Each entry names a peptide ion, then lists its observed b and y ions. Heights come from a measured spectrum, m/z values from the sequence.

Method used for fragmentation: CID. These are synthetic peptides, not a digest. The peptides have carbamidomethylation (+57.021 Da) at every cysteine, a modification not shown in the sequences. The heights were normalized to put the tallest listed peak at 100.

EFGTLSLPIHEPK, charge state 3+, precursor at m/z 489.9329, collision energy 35
187.1077(1) = y3 2+;244.1656(1) = y2;277.1183(1) = b2;360.7056(12) = y6 2+;
373.2082(1) = y3;417.2476(37) = y7 2+;435.1874(1) = b4;460.7636(100) = y8 2+;
510.2671(1) = y4;517.3057(78) = y9 2+;567.8295(4) = y10 2+;596.3402(29) = y11 2+;
612.8166(1) = b11 2+;623.3511(1) = y5;661.3430(1) = b12 2+;669.8745(1) = y12 2+;
720.4039(1) = y6;748.3876(1) = b7;833.4880(1) = y7

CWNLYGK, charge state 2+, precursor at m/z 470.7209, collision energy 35
147.1128(3) = y1;204.1343(31) = y2;297.6659(1) = y5 2+;347.1172(30) = b2;
367.1976(55) = y3;480.2816(23) = y4;574.2442(22) = b4;594.3246(100) = y5;
737.3076(14) = b5;780.4039(8) = y6;794.3290(6) = b6

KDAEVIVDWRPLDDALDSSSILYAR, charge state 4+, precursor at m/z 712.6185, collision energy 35
205.1133(1) = y3 2+;244.1292(1) = b2;246.1561(8) = y2;261.6554(1) = y4 2+;
272.1423(1) = b5 2+;315.1663(1) = b3;318.1974(2) = y5 2+;361.7134(1) = y6 2+;
378.2185(1) = b7 2+;405.2294(1) = y7 2+;409.2194(80) = y3;437.2348(1) = b11 3+;
444.2089(1) = b4;448.7455(3) = y8 2+;474.9295(1) = b12 3+;506.2589(3) = y9 2+;
513.2719(1) = b13 3+;522.3035(88) = y4;543.2773(2) = b5;551.6141(2) = b14 3+;
562.8010(1) = y10 2+;575.2932(10) = b15 3+;598.3195(2) = y11 2+;606.8222(22) = b10 2+;
635.3875(33) = y5;651.3302(22) = b17 3+;655.3486(5) = b11 2+;656.3614(7) = b6;
660.0058(5) = y17 3+;698.3481(9) = y18 3+;722.4196(30) = y6;731.3709(2) = y19 3+;
755.4298(5) = b7;769.0656(6) = y20 3+;769.4041(6) = b13 2+;776.0569(17) = b21 3+;
802.0884(4) = y21 3+;809.4516(20) = y7;813.7516(89) = b22 3+;818.4149(2) = y15 2+;
826.9175(16) = b14 2+;845.1026(2) = y22 3+;862.4361(100) = b15 2+;868.1060(25) = b23 3+;
868.7817(26) = y23 3+;870.4567(13) = b8;891.7850(15) = b24 3+;896.4654(12) = y16 2+;
896.4836(12) = y8;907.1240(4) = y24 3+;918.9781(40) = b16 2+;976.4916(37) = b17 2+;
989.5051(1) = y17 2+;1011.5106(21) = y9;1020.0076(10) = b18 2+;1056.5360(1) = b9;
1063.5237(6) = b19 2+;1096.5527(2) = y19 2+;1107.0397(10) = b20 2+;1124.5946(1) = y10;
1153.0947(1) = y20 2+;1163.5817(26) = b21 2+;1195.6317(1) = y11;1202.6290(1) = y21 2+;
1212.6372(1) = b10;1220.1238(6) = b22 2+;1267.1503(1) = y22 2+;1301.6554(1) = b23 2+;
1310.6587(1) = y12;1422.7739(1) = b12;1425.6857(1) = y13;1537.8009(1) = b13;
1836.9491(1) = b16

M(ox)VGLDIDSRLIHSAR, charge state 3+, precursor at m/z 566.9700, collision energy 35
167.0977(1) = y3 2+;175.1190(1) = y1;235.6271(1) = y4 2+;246.1561(1) = y2;
247.1111(6) = b2;292.1692(3) = y5 2+;304.1326(3) = b3;333.1881(1) = y3;
417.2166(3) = b4;470.2470(32) = y4;470.2778(32) = y8 2+;502.2475(4) = b9 2+;
527.7913(3) = y9 2+;532.2436(3) = b5;558.7896(6) = b10 2+;583.3311(2) = y5;
584.3333(10) = y10 2+;615.3315(1) = b11 2+;641.8467(12) = y11 2+;683.8610(2) = b12 2+;
696.4152(2) = y6;698.3888(10) = y12 2+;726.8995(100) = y13 2+;727.3770(100) = b13 2+;
760.3546(7) = b7;776.4337(8) = y14 2+;847.3866(1) = b8;852.5162(1) = y7;
1116.5718(1) = b10;1229.6559(1) = b11

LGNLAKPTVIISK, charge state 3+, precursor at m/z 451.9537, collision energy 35
147.1128(1) = y1;171.1128(10) = b2;174.1181(1) = y3 2+;230.6601(5) = y4 2+;
234.1448(4) = y2;280.1943(2) = y5 2+;285.1557(12) = b3;299.1896(2) = b6 2+;
347.2289(11) = y3;379.2445(23) = y7 2+;398.2398(12) = b4;443.2920(16) = y8 2+;
460.3130(12) = y4;469.2769(11) = b5;478.8106(39) = y9 2+;504.3160(2) = b10 2+;
535.3526(18) = y10 2+;559.3813(4) = y5;560.8581(2) = b11 2+;592.3741(100) = y11 2+;
597.3719(4) = b6;604.3741(1) = b12 2+;620.8848(91) = y12 2+;660.4291(3) = y6;
694.4246(1) = b7;757.4818(18) = y7;795.4723(2) = b8;885.5768(1) = y8;
894.5407(5) = b9;956.6139(1) = y9;1007.6248(1) = b10

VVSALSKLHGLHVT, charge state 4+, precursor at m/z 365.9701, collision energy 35
110.0706(1) = imm H;120.0655(1) = y1;199.1441(6) = b2;219.1339(1) = y2;
221.7906(1) = y6 3+;235.1421(1) = y4 2+;263.6528(1) = y5 2+;286.1761(1) = b3;
302.1836(1) = y8 3+;312.5273(1) = b9 3+;331.1943(1) = y9 3+;331.5344(1) = b10 3+;
332.1823(1) = y6 2+;343.2158(1) = b7 2+;356.1928(1) = y3;357.2133(3) = b4;
368.8890(1) = y10 3+;369.2291(1) = b11 3+;388.7243(1) = y7 2+;392.5680(2) = y11 3+;
399.7578(1) = b8 2+;414.9154(3) = b12 3+;421.5787(100) = y12 3+;447.9382(2) = b13 3+;
452.7718(1) = y8 2+;454.6015(60) = y13 3+;468.2873(1) = b9 2+;469.2769(1) = y4;
470.2973(1) = b5;496.2878(5) = y9 2+;526.2984(1) = y5;552.8298(6) = y10 2+;
553.3400(5) = b11 2+;588.3484(2) = y11 2+;621.8695(6) = b12 2+;631.8644(2) = y12 2+;
663.3573(1) = y6;776.4413(1) = y7

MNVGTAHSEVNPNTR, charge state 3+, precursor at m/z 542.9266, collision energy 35
175.1190(1) = y1;244.1348(4) = y4 2+;246.0907(23) = b2;276.1666(1) = y2;
301.1562(2) = y5 2+;345.1591(11) = b3;350.6905(1) = y6 2+;356.1658(1) = b7 2+;
390.2096(1) = y3;399.6818(1) = b8 2+;402.1806(1) = b4;415.2118(1) = y7 2+;
458.7278(1) = y8 2+;464.2031(4) = b9 2+;487.2623(18) = y4;503.2282(1) = b5;
513.7373(4) = b10 2+;527.2573(7) = y9 2+;562.7758(8) = y10 2+;570.7587(5) = b11 2+;
574.2654(1) = b6;601.3052(10) = y5;613.2996(7) = y11 2+;619.2852(1) = b12 2+;
641.8104(59) = y12 2+;676.3066(1) = b13 2+;691.3445(100) = y13 2+;700.3737(5) = y6;
711.3243(2) = b7;748.3660(55) = y14 2+;798.3563(1) = b8;829.4163(1) = y7;
916.4483(2) = y8;927.3989(1) = b9;1026.4673(1) = b10;1053.5072(1) = y9;
1124.5443(1) = y10;1140.5103(1) = b11;1282.6134(1) = y12

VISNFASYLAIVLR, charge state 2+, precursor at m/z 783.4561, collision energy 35
288.2030(19) = y2;300.1918(7) = b3;387.2714(51) = y3;414.2347(5) = b4;
424.2737(4) = y7 2+;500.3555(54) = y4;503.3082(7) = y9 2+;561.3031(29) = b5;
571.3926(55) = y5;576.8424(5) = y10 2+;632.3402(20) = b6;633.8639(14) = y11 2+;
677.3799(23) = y12 2+;684.4767(60) = y6;719.3723(22) = b7;733.9219(25) = y13 2+;
847.5400(38) = y7;882.4356(9) = b8;934.5720(72) = y8;995.5197(18) = b9;
1005.6091(100) = y9;1066.5568(34) = b10;1152.6776(41) = y10;1179.6409(40) = b11;
1266.7205(9) = y11;1278.7092(27) = b12;1353.7526(34) = y12;1391.7933(17) = b13

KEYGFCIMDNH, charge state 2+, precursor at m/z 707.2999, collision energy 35
258.1448(8) = b2;270.1197(32) = y2;313.1526(1) = b5 2+;315.1392(2) = y5 2+;
385.1466(19) = y3;393.1680(2) = b6 2+;395.1545(2) = y6 2+;421.2082(15) = b3;
468.6888(2) = y7 2+;478.2296(7) = b4;497.1995(3) = y8 2+;515.2303(1) = b8 2+;
516.1871(48) = y4;572.7437(3) = b9 2+;578.7311(5) = y9 2+;625.2980(36) = b5;
629.2712(29) = y5;643.2524(13) = y10 2+;785.3287(18) = b6;789.3018(46) = y6;
898.4128(43) = b7;936.3702(19) = y7;993.3917(52) = y8;1029.4532(32) = b8;
1144.4802(100) = b9;1156.4551(80) = y9;1258.5231(53) = b10;1285.4977(44) = y10

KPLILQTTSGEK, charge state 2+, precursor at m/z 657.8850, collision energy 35
226.1550(13) = b2;276.1554(5) = y2;333.1768(7) = y3;339.2391(12) = b3;
347.2365(1) = b6 2+;420.2089(9) = y4;432.2271(10) = y8 2+;448.2842(2) = b8 2+;
452.3231(30) = b4;491.8002(5) = b9 2+;520.3110(4) = b10 2+;521.2566(9) = y5;
545.3112(44) = y10 2+;565.4072(23) = b5;584.8323(8) = b11 2+;593.8375(100) = y11 2+;
622.3043(34) = y6;693.4658(10) = b6;750.3629(28) = y7;794.5134(6) = b7;
863.4469(71) = y8;895.5612(9) = b8;976.5309(55) = y9;982.5931(8) = b9;
1039.6146(9) = b10;1089.6150(39) = y10;1168.6572(27) = b11;1186.6677(62) = y11

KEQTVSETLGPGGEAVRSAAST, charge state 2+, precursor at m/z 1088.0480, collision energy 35
349.1718(1) = y4;386.2034(2) = b3;436.2038(1) = y5;487.2511(1) = b4;
503.2516(1) = y11 2+;580.2888(1) = y13 2+;586.3195(9) = b5;592.3049(12) = y6;
614.3144(1) = b12 2+;642.8251(1) = b13 2+;673.3515(3) = b6;687.3546(1) = y15 2+;
691.3734(6) = y7;707.3464(1) = b14 2+;762.4105(16) = y8;792.3992(1) = b16 2+;
795.3919(1) = y17 2+;802.3941(10) = b7;844.9261(1) = y18 2+;870.4498(10) = b17 2+;
891.4531(6) = y9;895.4500(1) = y19 2+;903.4418(7) = b8;913.9658(3) = b18 2+;
948.4745(10) = y10;949.4843(20) = b19 2+;959.4792(3) = y20 2+;985.0029(34) = b20 2+;
1005.4960(9) = y11;1016.5259(32) = b9;1024.0005(2) = y21 2+;1028.5189(33) = b21 2+;
1073.5474(14) = b10;1102.5487(53) = y12;1159.5702(100) = y13;1170.6001(1) = b11;
1227.6216(3) = b12;1272.6543(25) = y14;1284.6431(1) = b13;1373.7019(32) = y15;
1413.6857(7) = b14;1484.7228(5) = b15;1502.7445(12) = y16;1583.7911(7) = b16;
1589.7766(41) = y17;1688.8450(6) = y18;1739.8922(1) = b17;1789.8927(6) = y19;
1826.9243(1) = b18;1897.9614(1) = b19;1917.9512(2) = y20